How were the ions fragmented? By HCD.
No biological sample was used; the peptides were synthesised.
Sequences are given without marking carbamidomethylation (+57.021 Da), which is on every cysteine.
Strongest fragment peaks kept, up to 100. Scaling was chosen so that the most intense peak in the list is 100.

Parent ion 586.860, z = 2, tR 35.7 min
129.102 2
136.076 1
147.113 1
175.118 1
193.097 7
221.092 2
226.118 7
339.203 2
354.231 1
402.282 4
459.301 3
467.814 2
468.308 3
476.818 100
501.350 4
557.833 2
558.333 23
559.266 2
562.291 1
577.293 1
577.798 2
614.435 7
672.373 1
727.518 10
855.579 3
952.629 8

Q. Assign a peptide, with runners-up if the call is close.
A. GYPQLLVRVK - almost certain

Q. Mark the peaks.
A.
- 129.102: y1-H2O
- 136.076: imm(Y)
- 147.113: y1
- 193.097: a2
- 221.092: b2
- 226.118: PQ internal
- 339.203: PQL internal
- 402.282: y3
- 468.308: y8-NH3++
- 476.818: y8++
- 501.350: y4
- 614.435: y5
- 672.373: b6
- 727.518: y6
- 855.579: y7
- 952.629: y8